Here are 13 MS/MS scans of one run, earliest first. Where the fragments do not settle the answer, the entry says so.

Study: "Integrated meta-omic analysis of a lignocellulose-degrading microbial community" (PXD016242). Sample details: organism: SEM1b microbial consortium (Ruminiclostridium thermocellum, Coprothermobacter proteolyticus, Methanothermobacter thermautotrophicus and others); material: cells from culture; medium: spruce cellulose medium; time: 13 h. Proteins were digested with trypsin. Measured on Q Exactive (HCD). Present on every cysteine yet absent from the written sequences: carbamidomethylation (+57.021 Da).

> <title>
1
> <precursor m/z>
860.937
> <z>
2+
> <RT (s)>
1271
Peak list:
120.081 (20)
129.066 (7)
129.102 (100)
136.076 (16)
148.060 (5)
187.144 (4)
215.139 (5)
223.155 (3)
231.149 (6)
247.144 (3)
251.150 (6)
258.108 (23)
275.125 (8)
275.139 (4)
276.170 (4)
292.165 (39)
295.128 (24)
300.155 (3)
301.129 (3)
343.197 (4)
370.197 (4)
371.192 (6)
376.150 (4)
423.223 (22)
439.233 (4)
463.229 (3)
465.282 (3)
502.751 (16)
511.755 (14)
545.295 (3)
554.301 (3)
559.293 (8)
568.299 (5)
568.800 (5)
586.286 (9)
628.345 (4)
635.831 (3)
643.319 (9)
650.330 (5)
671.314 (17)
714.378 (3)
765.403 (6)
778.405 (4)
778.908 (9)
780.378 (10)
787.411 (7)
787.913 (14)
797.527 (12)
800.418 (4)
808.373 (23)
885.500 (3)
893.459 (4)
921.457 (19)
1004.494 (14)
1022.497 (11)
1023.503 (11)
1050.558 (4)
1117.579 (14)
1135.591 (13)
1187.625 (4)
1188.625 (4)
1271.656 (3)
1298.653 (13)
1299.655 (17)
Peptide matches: unknown

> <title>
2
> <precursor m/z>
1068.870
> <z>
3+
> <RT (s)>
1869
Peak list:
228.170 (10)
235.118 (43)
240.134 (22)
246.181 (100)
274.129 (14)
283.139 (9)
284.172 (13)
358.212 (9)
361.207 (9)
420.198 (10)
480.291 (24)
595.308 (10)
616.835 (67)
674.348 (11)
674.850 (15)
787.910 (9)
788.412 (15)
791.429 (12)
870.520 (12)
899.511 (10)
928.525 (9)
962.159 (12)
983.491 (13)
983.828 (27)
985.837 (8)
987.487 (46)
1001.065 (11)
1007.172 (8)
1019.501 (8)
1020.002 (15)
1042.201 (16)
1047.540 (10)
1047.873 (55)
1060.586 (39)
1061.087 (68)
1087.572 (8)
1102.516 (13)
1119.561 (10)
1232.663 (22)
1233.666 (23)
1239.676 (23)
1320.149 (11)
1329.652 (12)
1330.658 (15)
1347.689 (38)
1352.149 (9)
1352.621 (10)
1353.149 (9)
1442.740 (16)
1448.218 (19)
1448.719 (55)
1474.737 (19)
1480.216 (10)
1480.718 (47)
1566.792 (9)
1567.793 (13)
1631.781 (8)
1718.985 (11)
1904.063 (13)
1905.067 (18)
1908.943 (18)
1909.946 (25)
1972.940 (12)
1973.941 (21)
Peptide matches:
1. VSAPLFVRPETGM[Oxidation]NDNLN[Deamidated]GVERPVSFDVK (prob. 0.85)
Peak assignments:
* 246.181 = y2
* 361.207 = y3
* 595.308 = y5
* 791.429 = y7
* 1232.663 = y11
* 616.835 = y11++
* 1347.689 = y12
* 674.348 = y12++
* 787.910 = y14++
* 870.520 = b8
* 1972.940 = b18
* 1480.216 = b27++
* 228.170 = y2-H2O
* 1330.658 = y12-NH3
* 240.134 = b3-H2O
* 1566.792 = b15-CH4SO
* 1908.943 = b18-CH4SO
* 1047.540 = precursor-CH4SO+++
* 358.212 = int PLF
* 674.850 = y12++ M+1
* 788.412 = y14++ M+1
* 1233.666 = y11 M+1
* 1567.793 = b15-CH4SO M+1
* 1909.946 = b18-CH4SO M+1
* 1973.941 = b18 M+1

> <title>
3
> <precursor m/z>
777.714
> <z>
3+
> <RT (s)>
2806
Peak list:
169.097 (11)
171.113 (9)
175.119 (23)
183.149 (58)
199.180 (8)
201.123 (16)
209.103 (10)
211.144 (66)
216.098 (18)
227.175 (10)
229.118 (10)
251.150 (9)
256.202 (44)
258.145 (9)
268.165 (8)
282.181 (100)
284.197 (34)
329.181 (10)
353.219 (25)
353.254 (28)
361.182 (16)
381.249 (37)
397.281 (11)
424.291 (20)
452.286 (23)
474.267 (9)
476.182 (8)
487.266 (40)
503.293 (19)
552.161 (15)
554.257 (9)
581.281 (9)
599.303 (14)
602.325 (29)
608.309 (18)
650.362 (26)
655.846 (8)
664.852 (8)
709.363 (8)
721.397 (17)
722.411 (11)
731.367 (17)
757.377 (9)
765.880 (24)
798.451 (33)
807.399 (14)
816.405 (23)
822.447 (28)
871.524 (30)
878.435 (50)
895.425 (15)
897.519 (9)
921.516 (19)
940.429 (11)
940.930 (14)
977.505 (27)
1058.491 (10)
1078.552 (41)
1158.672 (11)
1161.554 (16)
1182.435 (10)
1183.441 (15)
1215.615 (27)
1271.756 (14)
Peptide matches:
1. VESYNCENADIIVTAFGTVAR selected as M+2 (prob. 0.90)
Peak assignments:
* 175.119 = y1
* 503.293 = y5
* 650.362 = y6
* 721.397 = y7
* 822.447 = y8
* 921.516 = y9
* 229.118 = b2
* 1182.435 = b10
* 201.123 = a2
* 1183.441 = b10 M+1

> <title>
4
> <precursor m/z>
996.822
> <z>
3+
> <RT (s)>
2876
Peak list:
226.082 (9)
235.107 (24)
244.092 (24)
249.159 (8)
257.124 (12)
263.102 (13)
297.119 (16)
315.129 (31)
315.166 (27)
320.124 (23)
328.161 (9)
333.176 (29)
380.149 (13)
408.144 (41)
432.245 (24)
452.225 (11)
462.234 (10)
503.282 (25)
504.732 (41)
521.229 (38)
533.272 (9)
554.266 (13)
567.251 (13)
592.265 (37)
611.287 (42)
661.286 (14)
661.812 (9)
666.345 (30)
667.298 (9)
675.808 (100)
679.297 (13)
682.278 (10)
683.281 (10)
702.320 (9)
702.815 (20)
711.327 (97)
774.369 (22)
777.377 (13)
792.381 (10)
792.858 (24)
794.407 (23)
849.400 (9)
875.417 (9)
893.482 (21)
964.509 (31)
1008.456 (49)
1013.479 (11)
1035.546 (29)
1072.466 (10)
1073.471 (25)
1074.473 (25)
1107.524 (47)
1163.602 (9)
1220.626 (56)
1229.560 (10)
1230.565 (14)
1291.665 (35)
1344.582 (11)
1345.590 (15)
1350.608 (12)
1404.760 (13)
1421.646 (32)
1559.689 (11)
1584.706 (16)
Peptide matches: unassigned

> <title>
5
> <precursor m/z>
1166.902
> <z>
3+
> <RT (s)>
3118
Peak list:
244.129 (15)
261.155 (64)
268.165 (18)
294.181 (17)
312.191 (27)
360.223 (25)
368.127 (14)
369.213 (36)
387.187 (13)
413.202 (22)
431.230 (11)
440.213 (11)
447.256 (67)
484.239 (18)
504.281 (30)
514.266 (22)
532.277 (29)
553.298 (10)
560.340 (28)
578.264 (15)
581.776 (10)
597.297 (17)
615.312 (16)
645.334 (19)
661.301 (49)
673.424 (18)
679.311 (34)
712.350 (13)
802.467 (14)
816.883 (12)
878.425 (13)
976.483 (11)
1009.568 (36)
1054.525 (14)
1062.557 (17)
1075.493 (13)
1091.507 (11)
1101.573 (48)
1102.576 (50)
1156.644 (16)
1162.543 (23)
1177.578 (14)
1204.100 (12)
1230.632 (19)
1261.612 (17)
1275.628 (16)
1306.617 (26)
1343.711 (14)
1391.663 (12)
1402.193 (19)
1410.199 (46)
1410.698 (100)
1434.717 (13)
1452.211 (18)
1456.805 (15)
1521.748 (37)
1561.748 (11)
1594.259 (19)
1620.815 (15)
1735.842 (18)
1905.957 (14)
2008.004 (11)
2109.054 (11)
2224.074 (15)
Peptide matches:
1. TPIGYM[Oxidation]PTVDAIDTTGLDVSKEDMEELLSVNK selected as M+1 (prob. 0.99)
Peak assignments:
* 261.155 = y2
* 360.223 = y3
* 447.256 = y4
* 560.340 = y5
* 673.424 = y6
* 802.467 = y7
* 1062.557 = y9
* 1177.578 = y10
* 1306.617 = y11
* 1434.717 = y12
* 1521.748 = y13
* 1620.815 = y14
* 1735.842 = y15
* 1905.957 = y17
* 1054.525 = y19++
* 1204.100 = y22++
* 1261.612 = y23++
* 1410.199 = y26++
* 312.191 = b3
* 369.213 = b4
* 532.277 = b5
* 679.311 = b6
* 976.483 = b9
* 1091.507 = b10
* 1162.543 = b11
* 1275.628 = b12
* 244.129 = y2-NH3
* 294.181 = b3-H2O
* 514.266 = b5-H2O
* 615.312 = b6-CH4SO
* 661.301 = b6-H2O
* 504.281 = a5
* 268.165 = int PIG
* 368.127 = int GYM[Oxidation]
* 387.187 = int TVDA
* 413.202 = int PTVD
* 431.230 = int PIGY
* 484.239 = int PTVDA
* 578.264 = int PIGYM[Oxidation]
* 1410.698 = y26++ M+1

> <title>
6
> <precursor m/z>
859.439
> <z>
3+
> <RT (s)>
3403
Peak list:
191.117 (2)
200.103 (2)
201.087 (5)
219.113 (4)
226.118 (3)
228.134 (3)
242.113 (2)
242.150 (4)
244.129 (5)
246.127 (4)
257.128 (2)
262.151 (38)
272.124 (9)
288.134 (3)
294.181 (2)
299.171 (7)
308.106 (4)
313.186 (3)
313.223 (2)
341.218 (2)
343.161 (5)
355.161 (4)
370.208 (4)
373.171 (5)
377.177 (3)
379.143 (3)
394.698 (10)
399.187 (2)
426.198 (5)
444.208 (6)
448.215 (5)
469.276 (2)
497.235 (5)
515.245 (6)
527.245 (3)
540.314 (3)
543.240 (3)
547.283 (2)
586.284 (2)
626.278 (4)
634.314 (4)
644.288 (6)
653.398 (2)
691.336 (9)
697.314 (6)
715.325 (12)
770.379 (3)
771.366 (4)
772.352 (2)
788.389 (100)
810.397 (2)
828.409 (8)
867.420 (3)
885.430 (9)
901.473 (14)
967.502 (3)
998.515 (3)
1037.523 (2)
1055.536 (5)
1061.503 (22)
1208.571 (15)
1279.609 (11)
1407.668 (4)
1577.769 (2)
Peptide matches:
1. TAAEAAEAIGIGLQAFCIPGSVADSR selected as M+1 (prob. 0.99)
Peak assignments:
* 262.151 = y2
* 377.177 = y3
* 448.215 = y4
* 547.283 = y5
* 634.314 = y6
* 691.336 = y7
* 788.389 = y8
* 394.698 = y8++
* 901.473 = y9
* 1061.503 = y10
* 1208.571 = y11
* 1279.609 = y12
* 1407.668 = y13
* 1577.769 = y15
* 244.129 = b3
* 373.171 = b4
* 444.208 = b5
* 515.245 = b6
* 644.288 = b7
* 715.325 = b8
* 828.409 = b9
* 885.430 = b10
* 998.515 = b11
* 1055.536 = b12
* 770.379 = y8-H2O
* 771.366 = y8-NH3
* 226.118 = b3-H2O
* 355.161 = b4-H2O
* 426.198 = b5-H2O
* 497.235 = b6-H2O
* 626.278 = b7-H2O
* 697.314 = b8-H2O
* 810.397 = b9-H2O
* 867.420 = b10-H2O
* 1037.523 = b12-H2O
* 191.117 = int AF-CO
* 200.103 = int QA
* 201.087 = int AE
* 219.113 = int AF
* 228.134 = int GIG
* 242.113 = int PGS
* 242.150 = int LQ
* 272.124 = int AAE
* 299.171 = int GLQ
* 308.106 = int FC
* 313.186 = int LQA
* 341.218 = int IGIG
* 343.161 = int AAEA
* 370.208 = int GLQA
* 379.143 = int AFC
* 527.245 = int PGSVAD

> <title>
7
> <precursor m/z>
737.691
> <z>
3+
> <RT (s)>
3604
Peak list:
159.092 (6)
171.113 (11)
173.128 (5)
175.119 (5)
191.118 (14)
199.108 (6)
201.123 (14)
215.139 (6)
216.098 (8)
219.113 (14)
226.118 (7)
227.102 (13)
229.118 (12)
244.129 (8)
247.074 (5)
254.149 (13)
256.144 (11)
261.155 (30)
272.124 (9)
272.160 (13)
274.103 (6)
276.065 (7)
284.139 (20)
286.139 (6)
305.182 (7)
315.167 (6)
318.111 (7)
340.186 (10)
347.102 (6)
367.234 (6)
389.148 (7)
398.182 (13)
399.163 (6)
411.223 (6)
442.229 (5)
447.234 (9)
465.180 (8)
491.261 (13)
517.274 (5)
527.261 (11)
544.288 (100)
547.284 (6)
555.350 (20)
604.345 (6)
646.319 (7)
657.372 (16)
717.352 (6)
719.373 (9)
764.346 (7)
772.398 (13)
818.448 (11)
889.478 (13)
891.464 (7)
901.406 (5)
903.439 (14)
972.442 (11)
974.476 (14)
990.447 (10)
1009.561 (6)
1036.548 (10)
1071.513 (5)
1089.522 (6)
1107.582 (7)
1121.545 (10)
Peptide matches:
1. GLTLCDATSAVFAMDIPWNK selected as M+1 (prob. 0.99)
Peak assignments:
* 261.155 = y2
* 447.234 = y3
* 544.288 = y4
* 657.372 = y5
* 772.398 = y6
* 903.439 = y7
* 974.476 = y8
* 1121.545 = y9
* 171.113 = b2
* 272.160 = b3
* 990.447 = b10
* 1089.522 = b11
* 244.129 = y2-NH3
* 254.149 = b3-H2O
* 367.234 = b4-H2O
* 527.261 = b5-H2O
* 901.406 = b9-H2O
* 972.442 = b10-H2O
* 1071.513 = b11-H2O
* 191.118 = int FA-CO
* 201.123 = int DI-CO
* 215.139 = int LT
* 219.113 = int FA
* 229.118 = int DI
* 247.074 = int MD
* 256.144 = int PW-CO
* 276.065 = int CD
* 284.139 = int PW
* 318.111 = int AMD
* 347.102 = int CDA
* 389.148 = int LCD
* 398.182 = int PWN
* 465.180 = int FAMD
* 159.092 = W immonium

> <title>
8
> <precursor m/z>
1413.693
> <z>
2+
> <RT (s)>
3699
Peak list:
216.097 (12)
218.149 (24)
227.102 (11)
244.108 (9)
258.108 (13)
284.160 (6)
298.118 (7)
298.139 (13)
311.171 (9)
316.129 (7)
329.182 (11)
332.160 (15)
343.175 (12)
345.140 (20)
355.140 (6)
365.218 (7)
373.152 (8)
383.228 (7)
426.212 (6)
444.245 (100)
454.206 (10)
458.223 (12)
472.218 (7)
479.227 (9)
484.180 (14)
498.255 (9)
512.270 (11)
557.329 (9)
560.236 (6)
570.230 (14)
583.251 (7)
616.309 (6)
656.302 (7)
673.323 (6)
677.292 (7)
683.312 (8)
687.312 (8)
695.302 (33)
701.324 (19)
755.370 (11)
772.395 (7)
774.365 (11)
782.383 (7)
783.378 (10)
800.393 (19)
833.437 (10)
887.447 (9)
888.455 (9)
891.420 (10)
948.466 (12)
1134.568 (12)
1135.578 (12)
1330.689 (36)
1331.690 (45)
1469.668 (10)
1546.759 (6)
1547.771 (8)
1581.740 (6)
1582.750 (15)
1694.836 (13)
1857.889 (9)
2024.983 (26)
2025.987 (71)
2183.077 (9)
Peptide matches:
1. LSQEWGVPAYFTDPVSVDEFIPEAK selected as M+2 (prob. 0.99)
Peak assignments:
* 218.149 = y2
* 444.245 = y4
* 557.329 = y5
* 833.437 = y7
* 948.466 = y8
* 1134.568 = y10
* 1330.689 = y12
* 1546.759 = y14
* 2024.983 = y18
* 329.182 = b3
* 458.223 = b4
* 701.324 = b6
* 800.393 = b7
* 311.171 = b3-H2O
* 683.312 = b6-H2O
* 782.383 = b7-H2O
* 772.395 = a7
* 284.160 = int PVS
* 298.139 = int PEA
* 332.160 = int PAY
* 343.175 = int WGV
* 345.140 = int SQE
* 355.140 = int EWG-H2O
* 373.152 = int EWG
* 383.228 = int PVSV
* 472.218 = int EWGV
* 479.227 = int PAYF
* 498.255 = int PVSVD
* 695.302 = int PAYFTD
* 1135.578 = y10 M+1
* 1331.690 = y12 M+1
* 1547.771 = y14 M+1
* 2025.987 = y18 M+1

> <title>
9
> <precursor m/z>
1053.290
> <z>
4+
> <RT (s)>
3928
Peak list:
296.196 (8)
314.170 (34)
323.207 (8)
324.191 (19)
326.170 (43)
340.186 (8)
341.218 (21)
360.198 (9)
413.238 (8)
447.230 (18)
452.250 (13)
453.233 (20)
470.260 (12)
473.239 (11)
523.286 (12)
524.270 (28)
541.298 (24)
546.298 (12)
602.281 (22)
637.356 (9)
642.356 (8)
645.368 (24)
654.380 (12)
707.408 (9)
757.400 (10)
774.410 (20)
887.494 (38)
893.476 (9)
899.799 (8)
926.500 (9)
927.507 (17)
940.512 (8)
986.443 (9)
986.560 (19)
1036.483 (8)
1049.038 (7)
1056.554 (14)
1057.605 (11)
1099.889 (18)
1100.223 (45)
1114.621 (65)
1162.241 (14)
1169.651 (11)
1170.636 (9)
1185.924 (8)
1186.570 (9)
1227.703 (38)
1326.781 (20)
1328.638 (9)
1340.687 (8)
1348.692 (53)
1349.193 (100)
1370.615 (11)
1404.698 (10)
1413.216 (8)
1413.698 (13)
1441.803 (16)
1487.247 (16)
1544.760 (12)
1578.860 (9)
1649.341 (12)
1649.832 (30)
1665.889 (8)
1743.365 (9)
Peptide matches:
1. QVIAALAN[Deamidated]EPLDFEPGTHFQYSLSHDVLGAVIEVVSGQR selected as M+2 (prob. 0.35)
2. QVIAALANEPLDFEPGTHFQ[Deamidated]YSLSHDVLGAVIEVVSGQR selected as M+2 (prob. 0.25)
3. Q[Deamidated]VIAALANEPLDFEPGTHFQYSLSHDVLGAVIEVVSGQR selected as M+2 (prob. 0.20)
4. QVIAALANEPLDFEPGTHFQYSLSHDVLGAVIEVVSGQR selected as M+3 (prob. 0.10)
Peak assignments (top candidate):
* 360.198 = y3
* 447.230 = y4
* 546.298 = y5
* 645.368 = y6
* 774.410 = y7
* 887.494 = y8
* 986.560 = y9
* 1057.605 = y10
* 1114.621 = y11
* 1227.703 = y12
* 1326.781 = y13
* 1441.803 = y14
* 1578.860 = y15
* 1665.889 = y16
* 1348.692 = y25++
* 1413.216 = y26++
* 1649.341 = y30++
* 1099.889 = y30+++
* 341.218 = b3
* 1404.698 = y26-NH3++
* 323.207 = b3-H2O
* 324.191 = b3-NH3
* 893.476 = b9-H2O
* 326.170 = int PLD
* 340.186 = int EPL
* 413.238 = int AVIE
* 473.239 = int PLDF
* 602.281 = int PLDFE
* 1100.223 = y30+++ M+1
* 1349.193 = y25++ M+1
* 1649.832 = y30++ M+1

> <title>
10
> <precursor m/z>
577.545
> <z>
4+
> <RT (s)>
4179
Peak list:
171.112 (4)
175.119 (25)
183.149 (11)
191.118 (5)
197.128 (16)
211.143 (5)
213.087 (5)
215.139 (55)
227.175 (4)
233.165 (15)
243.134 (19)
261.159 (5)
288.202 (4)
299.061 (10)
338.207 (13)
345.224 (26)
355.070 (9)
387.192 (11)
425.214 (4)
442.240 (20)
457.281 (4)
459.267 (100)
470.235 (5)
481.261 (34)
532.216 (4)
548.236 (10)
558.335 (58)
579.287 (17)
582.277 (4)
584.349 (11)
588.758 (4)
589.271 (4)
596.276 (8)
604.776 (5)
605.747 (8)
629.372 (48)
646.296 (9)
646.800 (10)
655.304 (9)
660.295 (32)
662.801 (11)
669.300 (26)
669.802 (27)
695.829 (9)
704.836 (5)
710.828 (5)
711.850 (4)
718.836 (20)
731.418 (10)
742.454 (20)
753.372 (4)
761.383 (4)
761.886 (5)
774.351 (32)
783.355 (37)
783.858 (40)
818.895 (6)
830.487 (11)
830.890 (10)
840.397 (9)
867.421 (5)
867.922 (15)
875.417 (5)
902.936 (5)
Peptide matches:
1. EILFAPDVVGEEVELAVNGLR with a calcium ion in place of two protons (+37.947 Da); the site is not settled (prob. 0.90)
Peak assignments:
* 175.119 = y1
* 288.202 = y2
* 345.224 = y3
* 459.267 = y4
* 558.335 = y5
* 629.372 = y6
* 742.454 = y7
* 711.850 = y13++
* 761.383 = y14++
* 818.895 = y15++
* 867.421 = y16++
* 902.936 = y17++
* 243.134 = b2
* 442.240 = y4-NH3
* 338.207 = b3-H2O
* 215.139 = a2
* 171.112 = int AV
* 213.087 = int PD
* 227.175 = int IL
* 233.165 = int LF-CO
* 261.159 = int LF
* 761.886 = y14++ M+1

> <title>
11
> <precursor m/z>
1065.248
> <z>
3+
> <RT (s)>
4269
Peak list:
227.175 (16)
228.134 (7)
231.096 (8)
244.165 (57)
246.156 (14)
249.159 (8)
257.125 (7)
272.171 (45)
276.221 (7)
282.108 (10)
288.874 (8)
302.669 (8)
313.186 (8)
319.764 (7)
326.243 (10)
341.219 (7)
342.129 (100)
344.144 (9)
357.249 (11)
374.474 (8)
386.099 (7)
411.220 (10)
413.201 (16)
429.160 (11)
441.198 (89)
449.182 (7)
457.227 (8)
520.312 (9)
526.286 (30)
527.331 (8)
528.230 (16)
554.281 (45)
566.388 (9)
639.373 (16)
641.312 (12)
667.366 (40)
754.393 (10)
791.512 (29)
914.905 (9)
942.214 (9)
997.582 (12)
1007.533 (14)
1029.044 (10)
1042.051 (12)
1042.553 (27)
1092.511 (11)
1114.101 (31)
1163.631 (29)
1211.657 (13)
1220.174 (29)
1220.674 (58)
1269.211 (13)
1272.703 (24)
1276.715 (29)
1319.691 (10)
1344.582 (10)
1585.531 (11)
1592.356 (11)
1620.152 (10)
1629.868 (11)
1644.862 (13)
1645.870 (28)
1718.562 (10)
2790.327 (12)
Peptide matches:
1. LSPDEVLLVVNAANIEKDFQHILNYLPK selected as M+1 (prob. 0.90)
Peak assignments:
* 244.165 = y2
* 357.249 = y3
* 520.312 = y4
* 997.582 = y8
* 1272.703 = y10
* 1644.862 = y13
* 1007.533 = y17++
* 1114.101 = y19++
* 1163.631 = y20++
* 1220.174 = y21++
* 1276.715 = y22++
* 413.201 = b4
* 641.312 = b6
* 754.393 = b7
* 1211.657 = y21-NH3++
* 257.125 = int NAA
* 313.186 = int VVN
* 326.243 = int VLL
* 341.219 = int ILN
* 342.129 = int PDE
* 344.144 = int DEV
* 429.160 = int SPDE
* 441.198 = int PDEV
* 457.227 = int DEVL
* 554.281 = int PDEVL
* 667.366 = int PDEVLL
* 1220.674 = y21++ M+1
* 1645.870 = y13 M+1

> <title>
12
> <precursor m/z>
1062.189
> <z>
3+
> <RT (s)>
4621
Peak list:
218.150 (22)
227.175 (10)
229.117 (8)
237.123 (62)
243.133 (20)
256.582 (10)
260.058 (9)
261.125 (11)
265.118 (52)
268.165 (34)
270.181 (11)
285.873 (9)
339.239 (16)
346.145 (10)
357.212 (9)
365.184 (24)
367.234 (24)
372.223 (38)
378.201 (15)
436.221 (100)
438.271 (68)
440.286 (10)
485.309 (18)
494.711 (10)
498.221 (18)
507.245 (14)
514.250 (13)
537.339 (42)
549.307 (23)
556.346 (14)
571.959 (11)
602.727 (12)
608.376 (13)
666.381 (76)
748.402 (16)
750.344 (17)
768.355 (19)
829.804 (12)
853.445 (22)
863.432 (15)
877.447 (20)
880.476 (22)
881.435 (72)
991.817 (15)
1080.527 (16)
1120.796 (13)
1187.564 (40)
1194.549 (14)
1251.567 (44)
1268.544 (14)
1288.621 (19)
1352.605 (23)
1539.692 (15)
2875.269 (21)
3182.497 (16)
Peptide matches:
1. TYLEGFGIPGLVAVEVDATGDAMEQALAM[Oxidation]AK selected as M+1 (prob. 0.90)
Peak assignments:
* 218.150 = y2
* 365.184 = y3
* 436.221 = y4
* 549.307 = y5
* 748.402 = y7
* 877.447 = y8
* 1194.549 = y11
* 1251.567 = y12
* 1352.605 = y13
* 265.118 = b2
* 378.201 = b3
* 507.245 = b4
* 768.355 = b7
* 881.435 = b8
* 372.223 = y4-CH4SO
* 485.309 = y5-CH4SO
* 556.346 = y6-CH4SO
* 1187.564 = y12-CH4SO
* 1288.621 = y13-CH4SO
* 750.344 = b7-H2O
* 863.432 = b8-H2O
* 237.123 = a2
* 853.445 = a8
* 229.117 = int VE
* 243.133 = int LE
* 268.165 = int GIP
* 270.181 = int GLV
* 367.234 = int PGLV
* 438.271 = int PGLVA
* 537.339 = int PGLVAV

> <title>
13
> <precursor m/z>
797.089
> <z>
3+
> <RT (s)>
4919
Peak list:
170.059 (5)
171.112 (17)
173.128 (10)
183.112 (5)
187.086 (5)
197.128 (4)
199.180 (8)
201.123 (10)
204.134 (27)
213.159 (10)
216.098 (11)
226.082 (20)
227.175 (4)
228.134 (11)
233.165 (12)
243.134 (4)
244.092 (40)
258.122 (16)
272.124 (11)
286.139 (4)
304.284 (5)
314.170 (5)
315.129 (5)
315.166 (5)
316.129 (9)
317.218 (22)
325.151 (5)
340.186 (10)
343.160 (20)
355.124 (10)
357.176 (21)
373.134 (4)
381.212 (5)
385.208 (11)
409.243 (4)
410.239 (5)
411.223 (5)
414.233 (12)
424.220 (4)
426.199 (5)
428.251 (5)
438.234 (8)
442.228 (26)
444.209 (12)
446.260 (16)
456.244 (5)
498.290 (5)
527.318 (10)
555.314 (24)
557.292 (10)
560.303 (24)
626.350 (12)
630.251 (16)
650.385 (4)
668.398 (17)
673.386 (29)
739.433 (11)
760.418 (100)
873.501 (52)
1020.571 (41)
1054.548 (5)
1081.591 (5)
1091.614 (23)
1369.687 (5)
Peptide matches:
1. GLGDVLIAWENEAFLSLNELGK selected as M+1 (prob. 0.98)
Peak assignments:
* 204.134 = y2
* 317.218 = y3
* 446.260 = y4
* 560.303 = y5
* 673.386 = y6
* 760.418 = y7
* 873.501 = y8
* 1020.571 = y9
* 1091.614 = y10
* 171.112 = b2
* 228.134 = b3
* 343.160 = b4
* 442.228 = b5
* 555.314 = b6
* 668.398 = b7
* 739.433 = b8
* 1054.548 = b10
* 428.251 = y4-H2O
* 325.151 = b4-H2O
* 424.220 = b5-H2O
* 650.385 = b7-H2O
* 315.166 = a4
* 414.233 = a5
* 527.318 = a6
* 173.128 = int LS-CO
* 183.112 = int LS-H2O
* 199.180 = int LI-CO
* 201.123 = int LS
* 213.159 = int VL
* 216.098 = int EN-CO
* 226.082 = int EN-H2O
* 227.175 = int LI
* 243.134 = int EL
* 244.092 = int EN
* 258.122 = int AW
* 272.124 = int GDV
* 286.139 = int LGD
* 315.129 = int NEA
* 316.129 = int WE
* 355.124 = int ENE-H2O
* 357.176 = int LNE
* 373.134 = int ENE
* 385.208 = int LGDV
* 444.209 = int SLNE